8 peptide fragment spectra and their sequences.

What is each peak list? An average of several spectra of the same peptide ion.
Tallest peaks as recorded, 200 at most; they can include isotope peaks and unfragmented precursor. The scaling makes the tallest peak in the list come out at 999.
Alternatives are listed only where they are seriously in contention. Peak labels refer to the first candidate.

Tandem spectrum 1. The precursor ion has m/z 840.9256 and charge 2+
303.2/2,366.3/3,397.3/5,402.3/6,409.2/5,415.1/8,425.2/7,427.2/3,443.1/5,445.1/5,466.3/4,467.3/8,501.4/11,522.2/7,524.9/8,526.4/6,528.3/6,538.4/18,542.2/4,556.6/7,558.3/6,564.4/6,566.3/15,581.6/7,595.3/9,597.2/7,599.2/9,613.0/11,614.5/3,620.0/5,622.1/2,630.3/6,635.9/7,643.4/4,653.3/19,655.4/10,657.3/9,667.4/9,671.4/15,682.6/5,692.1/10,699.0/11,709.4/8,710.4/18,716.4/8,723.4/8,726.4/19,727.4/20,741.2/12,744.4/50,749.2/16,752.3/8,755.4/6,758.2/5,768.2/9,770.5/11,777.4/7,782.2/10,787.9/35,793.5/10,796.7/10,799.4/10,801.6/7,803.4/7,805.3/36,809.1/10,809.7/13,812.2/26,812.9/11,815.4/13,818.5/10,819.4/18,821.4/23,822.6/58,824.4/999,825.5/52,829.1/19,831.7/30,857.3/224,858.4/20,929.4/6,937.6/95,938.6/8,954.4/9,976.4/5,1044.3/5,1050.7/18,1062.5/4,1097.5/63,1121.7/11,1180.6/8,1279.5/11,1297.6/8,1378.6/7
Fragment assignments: 824.4 y7; 857.3 b8; 937.6 y8; 825.5 y7 13C; 744.4 b7; 858.4 b8 13C; 938.6 y8 13C
Top candidate: GEDEEALLPPEVVQR
ID confidence: firm
Other contenders: none found
Molecular formula: C72H117N19O27
Explained intensity: 59%
Stretches of unproven order: G1-L7, P9-R15

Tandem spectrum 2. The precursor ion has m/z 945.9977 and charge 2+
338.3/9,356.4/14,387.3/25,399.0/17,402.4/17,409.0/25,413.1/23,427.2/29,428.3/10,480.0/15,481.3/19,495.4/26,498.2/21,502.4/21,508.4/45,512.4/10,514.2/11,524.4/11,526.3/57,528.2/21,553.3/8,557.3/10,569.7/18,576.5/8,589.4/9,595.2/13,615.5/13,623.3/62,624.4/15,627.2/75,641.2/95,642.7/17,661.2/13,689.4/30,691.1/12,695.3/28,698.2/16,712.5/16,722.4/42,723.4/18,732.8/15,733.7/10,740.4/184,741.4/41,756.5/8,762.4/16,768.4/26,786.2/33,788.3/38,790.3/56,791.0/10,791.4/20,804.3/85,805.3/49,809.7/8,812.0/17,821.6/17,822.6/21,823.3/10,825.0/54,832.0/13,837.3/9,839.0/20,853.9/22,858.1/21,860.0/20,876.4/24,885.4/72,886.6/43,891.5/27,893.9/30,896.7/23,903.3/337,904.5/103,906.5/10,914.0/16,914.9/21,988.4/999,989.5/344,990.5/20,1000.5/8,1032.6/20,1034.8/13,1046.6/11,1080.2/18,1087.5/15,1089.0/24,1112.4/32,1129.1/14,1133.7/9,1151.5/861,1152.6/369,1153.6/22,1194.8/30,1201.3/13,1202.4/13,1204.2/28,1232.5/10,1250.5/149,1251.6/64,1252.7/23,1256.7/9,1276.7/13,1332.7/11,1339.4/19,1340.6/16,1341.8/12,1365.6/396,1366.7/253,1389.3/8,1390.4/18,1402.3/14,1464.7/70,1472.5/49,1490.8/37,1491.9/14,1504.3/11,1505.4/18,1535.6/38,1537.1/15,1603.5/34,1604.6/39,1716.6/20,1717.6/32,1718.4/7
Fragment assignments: 988.4 y8; 1151.5 y9; 1365.6 y11; 1152.6 y9 13C; 989.5 y8 13C; 903.3 b8; 1366.7 y11 13C; 740.4 b7; 1250.5 y10; 641.2 b6; 885.4 b8-H2O; 1464.7 y12; 1251.6 y10 13C; 623.3 b6-H2O; 526.3 b5; 825.0 y14^2+; 886.6 b8-H2O 13C; 722.4 b7-H2O; 741.4 b7 13C; 427.2 b4; 891.5 y7; 768.4 y13^2+; 387.3 y3; 498.2 a5; 723.4 b7-H2O 13C; 624.4 b6-H2O 13C; 428.3 b4 13C
Top candidate: EIIAVDVYPEM(+15.99)LDVLR
ID confidence: firm
Other contenders: none found
Molecular formula: C85H139N19O27S
Explained intensity: 69%
Stretches of unproven order: E1-I2, E10-D13, V14-R16

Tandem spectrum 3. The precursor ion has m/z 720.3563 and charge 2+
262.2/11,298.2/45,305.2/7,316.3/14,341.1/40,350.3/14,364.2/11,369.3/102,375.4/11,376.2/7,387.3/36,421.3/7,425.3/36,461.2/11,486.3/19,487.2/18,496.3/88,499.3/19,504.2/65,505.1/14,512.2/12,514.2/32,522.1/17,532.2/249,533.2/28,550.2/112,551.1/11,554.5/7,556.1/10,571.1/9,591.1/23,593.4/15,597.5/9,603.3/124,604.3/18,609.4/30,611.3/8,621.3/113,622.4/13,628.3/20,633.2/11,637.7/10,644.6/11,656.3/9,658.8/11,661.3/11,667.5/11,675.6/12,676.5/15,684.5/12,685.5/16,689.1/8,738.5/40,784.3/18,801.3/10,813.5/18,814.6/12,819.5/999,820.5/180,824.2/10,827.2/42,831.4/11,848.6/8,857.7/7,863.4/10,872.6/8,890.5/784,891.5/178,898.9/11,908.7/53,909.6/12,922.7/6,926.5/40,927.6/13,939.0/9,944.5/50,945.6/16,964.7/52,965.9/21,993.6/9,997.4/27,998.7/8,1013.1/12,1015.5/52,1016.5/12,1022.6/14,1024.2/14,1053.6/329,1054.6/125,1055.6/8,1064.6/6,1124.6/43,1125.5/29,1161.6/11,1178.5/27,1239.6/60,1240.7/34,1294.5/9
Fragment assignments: 819.5 y7; 890.5 y8; 1053.6 y9; 532.2 b5-H2O; 820.5 y7 13C; 891.5 y8 13C; 1054.6 y9 13C; 603.3 b6-H2O; 621.3 b6; 550.2 b5; 369.3 b4-H2O; 496.3 y4; 1239.6 y11; 1015.5 b10; 944.5 b9; 298.2 b3-H2O; 1124.6 y10; 926.5 b9-H2O; 387.3 b4; 425.3 y3; 1240.7 y11 13C; 609.4 y5; 1125.5 y10 13C; 1178.5 b11; 997.4 b10-H2O; 604.3 b6-H2O 13C; 945.6 b9 13C; 622.4 b6 13C; 927.6 b9-H2O 13C; 1016.5 b10 13C; 551.1 b5 13C
Top candidate: EADAYAPLLAYDK
ID confidence: firm
Other contenders: none found
Molecular formula: C66H98N14O22
Explained intensity: 79%
Stretches of unproven order: E1-A2, P7-L8, D12-K13

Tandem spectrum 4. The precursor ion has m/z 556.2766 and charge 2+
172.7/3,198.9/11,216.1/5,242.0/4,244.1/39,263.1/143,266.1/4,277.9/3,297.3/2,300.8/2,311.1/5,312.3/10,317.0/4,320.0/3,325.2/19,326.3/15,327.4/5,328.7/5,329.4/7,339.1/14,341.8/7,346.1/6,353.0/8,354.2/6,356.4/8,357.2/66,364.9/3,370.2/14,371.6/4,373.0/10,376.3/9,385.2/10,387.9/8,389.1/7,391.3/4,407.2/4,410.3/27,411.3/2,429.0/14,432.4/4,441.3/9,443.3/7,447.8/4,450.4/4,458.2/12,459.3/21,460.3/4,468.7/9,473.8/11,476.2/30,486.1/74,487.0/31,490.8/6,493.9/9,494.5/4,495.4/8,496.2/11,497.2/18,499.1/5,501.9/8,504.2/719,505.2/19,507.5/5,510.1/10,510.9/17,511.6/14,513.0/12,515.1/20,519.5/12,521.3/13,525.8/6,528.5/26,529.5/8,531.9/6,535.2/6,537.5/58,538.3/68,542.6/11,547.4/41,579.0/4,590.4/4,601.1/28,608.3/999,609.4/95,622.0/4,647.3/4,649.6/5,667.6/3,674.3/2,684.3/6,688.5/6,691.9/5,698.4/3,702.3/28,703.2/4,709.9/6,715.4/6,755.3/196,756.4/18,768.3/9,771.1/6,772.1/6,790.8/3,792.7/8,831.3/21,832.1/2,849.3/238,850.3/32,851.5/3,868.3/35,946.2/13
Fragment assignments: 608.3 y5; 504.2 b5; 849.3 b8; 755.3 y6; 263.1 y2; 609.4 y5 13C; 486.1 b5-H2O; 357.2 b4; 547.4 parent-H2O^2+; 244.1 b3; 868.3 y7; 850.3 b8 13C; 487.0 b5-H2O 13C; 476.2 a5; 702.3 b7; 410.3 y3; 831.3 b8-H2O; 505.2 b5 13C; 756.4 y6 13C; 703.2 b7 13C; 411.3 y3 13C
Top candidate: DGALFPTFPF
ID confidence: firm
Other contenders: none found
Molecular formula: C56H74N10O14
Explained intensity: 78%
Stretches of unproven order: D1-A3, P6-T7, P9-F10

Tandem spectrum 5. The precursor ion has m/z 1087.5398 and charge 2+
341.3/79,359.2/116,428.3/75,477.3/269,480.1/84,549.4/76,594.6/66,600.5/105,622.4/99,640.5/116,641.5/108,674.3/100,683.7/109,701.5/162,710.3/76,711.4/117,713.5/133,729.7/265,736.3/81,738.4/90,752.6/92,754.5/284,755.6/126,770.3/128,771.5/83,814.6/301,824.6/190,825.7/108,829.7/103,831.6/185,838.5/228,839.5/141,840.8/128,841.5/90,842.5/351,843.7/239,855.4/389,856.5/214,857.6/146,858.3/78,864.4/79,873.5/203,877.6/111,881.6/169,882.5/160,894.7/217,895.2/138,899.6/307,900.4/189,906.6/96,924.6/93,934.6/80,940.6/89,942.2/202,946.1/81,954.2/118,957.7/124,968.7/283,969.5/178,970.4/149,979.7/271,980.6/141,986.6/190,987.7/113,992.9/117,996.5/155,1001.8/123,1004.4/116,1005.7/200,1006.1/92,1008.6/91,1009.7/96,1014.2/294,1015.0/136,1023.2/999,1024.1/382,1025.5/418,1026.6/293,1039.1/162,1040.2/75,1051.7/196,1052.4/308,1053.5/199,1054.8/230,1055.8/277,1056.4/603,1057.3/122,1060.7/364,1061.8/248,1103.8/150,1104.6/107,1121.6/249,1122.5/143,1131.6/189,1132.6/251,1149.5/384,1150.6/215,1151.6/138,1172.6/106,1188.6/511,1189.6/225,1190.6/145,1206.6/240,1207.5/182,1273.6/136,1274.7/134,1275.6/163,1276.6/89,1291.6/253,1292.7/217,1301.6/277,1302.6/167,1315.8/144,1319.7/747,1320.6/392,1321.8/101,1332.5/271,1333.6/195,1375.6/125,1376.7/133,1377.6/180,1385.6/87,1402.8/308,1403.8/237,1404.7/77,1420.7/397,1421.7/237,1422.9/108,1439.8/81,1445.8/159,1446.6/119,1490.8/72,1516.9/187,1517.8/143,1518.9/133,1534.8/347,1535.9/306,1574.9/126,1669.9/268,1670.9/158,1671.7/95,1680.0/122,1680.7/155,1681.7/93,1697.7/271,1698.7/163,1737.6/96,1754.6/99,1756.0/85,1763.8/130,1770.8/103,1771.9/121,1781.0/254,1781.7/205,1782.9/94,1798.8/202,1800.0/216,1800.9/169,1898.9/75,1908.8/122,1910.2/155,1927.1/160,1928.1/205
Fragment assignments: 1023.2 y19^2+; 1319.7 b13; 1188.6 y10; 1025.5 y9; 1420.7 b14; 1320.6 b13 13C; 855.4 y7; 1149.5 b11; 842.5 b8; 1534.8 b15; 1402.8 b14-H2O; 899.6 b9; 1535.9 b15 13C; 1026.6 y9 13C; 754.5 y6; 1301.6 b13-H2O; 979.7 y18^2+; 1332.5 y12; 477.3 y4; 1132.6 b11-NH3; 1206.6 b12; 1403.8 b14-H2O 13C; 1421.7 b14 13C; 894.7 y16^2+; 1800.0 b17 13C; 1150.6 b11 13C; 856.5 y7 13C; 1928.1 b18 13C; 1798.8 b17; 1333.6 y12 13C; 986.6 b10; 824.6 b8-H2O; 900.4 b9 13C; 1131.6 b11-H2O; 1207.5 b12 13C; 881.6 b9-H2O; 1302.6 b13-H2O 13C; 1275.6 y11; 1927.1 b18; 1445.8 y13; 1574.9 y14; 755.6 y6 13C; 711.4 b7-H2O; 640.5 y5; 359.2 a4 or y3-NH3; 987.7 b10 13C; 825.7 b8-H2O 13C; 600.5 b6; 622.4 y5-H2O; 1276.6 y11 13C; 1898.9 a18
Top candidate: ESGIGRELGSYGLTNYTQTK
ID confidence: firm
Other contenders: none found
Molecular formula: C93H148N26O34
Explained intensity: 43%
Stretches of unproven order: G3-I4, G5-R6, T19-K20

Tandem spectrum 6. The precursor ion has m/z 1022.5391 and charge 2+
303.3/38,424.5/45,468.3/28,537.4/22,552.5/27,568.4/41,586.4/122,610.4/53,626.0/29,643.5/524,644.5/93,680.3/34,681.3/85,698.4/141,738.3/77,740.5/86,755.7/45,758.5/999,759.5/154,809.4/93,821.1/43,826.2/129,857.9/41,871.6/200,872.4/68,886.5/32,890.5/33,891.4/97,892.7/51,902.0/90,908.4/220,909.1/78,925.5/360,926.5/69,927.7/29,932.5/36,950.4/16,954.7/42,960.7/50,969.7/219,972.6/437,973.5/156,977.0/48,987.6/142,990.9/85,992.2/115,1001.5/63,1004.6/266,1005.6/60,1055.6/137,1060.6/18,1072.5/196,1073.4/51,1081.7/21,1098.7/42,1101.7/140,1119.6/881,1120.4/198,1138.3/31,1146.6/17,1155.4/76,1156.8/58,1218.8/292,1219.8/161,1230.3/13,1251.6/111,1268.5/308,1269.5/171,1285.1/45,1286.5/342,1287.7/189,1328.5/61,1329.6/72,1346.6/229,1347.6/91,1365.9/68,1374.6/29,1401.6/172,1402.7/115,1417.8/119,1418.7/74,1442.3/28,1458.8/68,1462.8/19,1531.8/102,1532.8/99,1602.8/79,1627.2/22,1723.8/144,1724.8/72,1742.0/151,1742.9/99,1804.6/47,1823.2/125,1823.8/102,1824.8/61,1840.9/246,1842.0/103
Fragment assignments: 758.5 y8; 1119.6 y11; 643.5 y7; 972.6 y10; 925.5 b10; 1286.5 b13; 1268.5 b13-H2O; 1218.8 y12; 1840.9 b19; 1346.6 y13; 908.4 b10-NH3; 871.6 y9; 1120.4 y11 13C; 1072.5 b11; 1287.7 b13 13C; 1401.6 b14; 1269.5 b13-H2O 13C; 1219.8 y12 13C; 973.5 y10 13C; 759.5 y8 13C; 1742.0 b18; 1723.8 b18-H2O; 698.4 b8; 1101.7 y11-H2O; 1055.6 b11-NH3; 826.2 b9; 586.4 y6; 1417.8 y14; 1402.7 b14 13C; 1842.0 b19 13C; 1823.8 b19-NH3; 1531.8 y15; 1532.8 y15 13C; 1742.9 b18 13C; 809.4 b9-NH3; 644.5 y7 13C; 1347.6 y13 13C; 902.0 y18^2+; 740.5 y8-H2O; 681.3 b8-NH3; 1602.8 y16; 1418.7 y14 13C; 1329.6 y13-NH3; 926.5 b10 13C; 872.4 y9 13C; 1458.8 b15; 1824.8 b19-NH3 13C; 610.4 b7-NH3; 1073.4 b11 13C; 954.7 y10-H2O; 568.4 y6-H2O; 303.3 y3; 680.3 b8-H2O
Top candidate: AVAAEANAQVFTIDGPSVVGK
ID confidence: firm
Other contenders: none found
Molecular formula: C90H146N24O30
Explained intensity: 78%
Stretches of unproven order: A1-A3, A4-E5, P16-V18, G20-K21

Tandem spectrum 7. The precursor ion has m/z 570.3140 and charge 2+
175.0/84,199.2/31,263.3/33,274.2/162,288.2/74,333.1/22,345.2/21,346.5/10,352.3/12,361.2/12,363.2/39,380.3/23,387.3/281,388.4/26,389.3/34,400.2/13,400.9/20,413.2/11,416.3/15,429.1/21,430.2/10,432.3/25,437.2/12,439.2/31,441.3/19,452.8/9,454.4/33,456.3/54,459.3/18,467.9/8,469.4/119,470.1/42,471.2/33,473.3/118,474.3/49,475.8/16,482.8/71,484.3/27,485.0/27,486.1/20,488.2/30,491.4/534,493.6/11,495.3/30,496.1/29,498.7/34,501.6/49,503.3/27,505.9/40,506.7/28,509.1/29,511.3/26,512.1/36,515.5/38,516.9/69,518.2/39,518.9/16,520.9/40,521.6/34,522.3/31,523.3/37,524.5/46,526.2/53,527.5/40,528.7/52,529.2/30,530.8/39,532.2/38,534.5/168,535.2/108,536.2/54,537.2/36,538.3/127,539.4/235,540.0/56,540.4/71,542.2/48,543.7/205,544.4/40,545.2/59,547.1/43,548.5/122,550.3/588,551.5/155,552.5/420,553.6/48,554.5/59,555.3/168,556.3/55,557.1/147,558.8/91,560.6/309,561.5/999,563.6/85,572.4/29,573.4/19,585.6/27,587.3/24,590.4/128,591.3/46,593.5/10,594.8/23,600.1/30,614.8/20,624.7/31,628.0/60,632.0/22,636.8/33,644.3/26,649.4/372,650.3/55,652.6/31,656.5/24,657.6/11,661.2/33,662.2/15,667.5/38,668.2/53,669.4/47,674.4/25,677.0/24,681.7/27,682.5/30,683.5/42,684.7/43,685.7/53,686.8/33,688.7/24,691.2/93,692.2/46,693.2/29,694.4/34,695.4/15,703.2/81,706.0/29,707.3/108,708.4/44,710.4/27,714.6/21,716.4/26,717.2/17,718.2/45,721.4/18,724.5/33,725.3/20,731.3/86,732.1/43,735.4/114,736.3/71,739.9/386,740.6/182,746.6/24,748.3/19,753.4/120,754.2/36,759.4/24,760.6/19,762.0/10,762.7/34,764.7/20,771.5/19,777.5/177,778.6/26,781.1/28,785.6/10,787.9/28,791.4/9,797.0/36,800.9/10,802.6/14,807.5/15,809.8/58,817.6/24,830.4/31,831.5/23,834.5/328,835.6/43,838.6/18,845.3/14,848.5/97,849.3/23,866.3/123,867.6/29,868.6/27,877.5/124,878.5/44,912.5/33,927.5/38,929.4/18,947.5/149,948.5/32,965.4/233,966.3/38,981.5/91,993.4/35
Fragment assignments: 561.5 parent-H2O^2+; 550.3 y4; 491.4 y8^2+; 649.4 y5; 834.5 y7; 387.3 y3; 965.4 b9; 777.5 y6; 274.2 y2; 947.5 b9-H2O; 590.4 b6; 753.4 b7; 473.3 b5-H2O; 735.4 b7-H2O; 848.5 b8-H2O; 981.5 y8; 175.0 y1; 650.3 y5 13C; 591.3 b6 13C; 835.6 y7 13C; 363.2 b4; 966.3 b9 13C; 388.4 y3 13C; 778.6 y6 13C; 345.2 b4-H2O
Top candidate: GTFGQVYLVR
ID confidence: firm
Other contenders: none found
Molecular formula: C53H82N14O14
Explained intensity: 37%
Stretches of unproven order: G1-T2

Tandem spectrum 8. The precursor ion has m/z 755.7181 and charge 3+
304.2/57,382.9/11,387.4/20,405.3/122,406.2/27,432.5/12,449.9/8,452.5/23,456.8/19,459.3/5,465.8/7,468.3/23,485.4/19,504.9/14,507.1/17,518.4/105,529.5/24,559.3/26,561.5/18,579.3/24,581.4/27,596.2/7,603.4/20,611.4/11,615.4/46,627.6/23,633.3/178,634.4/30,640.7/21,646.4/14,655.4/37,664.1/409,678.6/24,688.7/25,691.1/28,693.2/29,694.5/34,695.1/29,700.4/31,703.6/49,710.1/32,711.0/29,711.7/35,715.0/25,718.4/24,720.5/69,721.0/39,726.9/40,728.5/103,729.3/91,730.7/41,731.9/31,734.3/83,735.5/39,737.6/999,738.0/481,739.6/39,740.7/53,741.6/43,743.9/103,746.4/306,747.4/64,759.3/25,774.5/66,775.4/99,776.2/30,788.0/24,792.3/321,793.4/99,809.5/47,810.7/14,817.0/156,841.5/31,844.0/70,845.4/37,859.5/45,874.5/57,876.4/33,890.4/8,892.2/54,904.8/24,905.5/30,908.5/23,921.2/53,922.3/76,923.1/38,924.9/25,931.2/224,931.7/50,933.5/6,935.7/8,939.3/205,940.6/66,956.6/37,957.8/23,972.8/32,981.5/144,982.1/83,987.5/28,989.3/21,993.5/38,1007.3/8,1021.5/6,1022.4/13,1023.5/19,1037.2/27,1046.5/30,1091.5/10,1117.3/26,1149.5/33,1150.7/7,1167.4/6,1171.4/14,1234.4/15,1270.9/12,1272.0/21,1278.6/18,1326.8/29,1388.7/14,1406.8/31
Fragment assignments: 737.6 y12^2+; 664.1 y11^2+; 792.3 b7; 746.4 y6; 931.2 b16^2+; 939.3 b8; 633.3 y5; 817.0 b14^2+; 981.5 b17^2+; 405.3 y3; 518.4 y4; 728.5 y12-H2O^2+ or y6-H2O; 775.4 b7-NH3; 793.4 b7 13C; 844.0 y14^2+; 747.4 y6 13C; 304.2 y2; 859.5 y7; 1149.5 b10; 841.5 y7-H2O; 634.4 y5 13C; 693.2 b6; 1326.8 y11; 987.5 y8; 406.2 y3 13C; 579.3 b5; 908.5 y15^2+; 1150.7 b10 13C
Top candidate: FSQSENVFPIEQIIDITER
ID confidence: firm
Other contenders: none found
Molecular formula: C101H157N25O34
Explained intensity: 55%
Stretches of unproven order: F1-S4, P9-I10, E18-R19

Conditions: Organism(s): Schizosaccharomyces pombe. Frag. method: CID. Expect fragment mass errors of up to 0.5 m/z.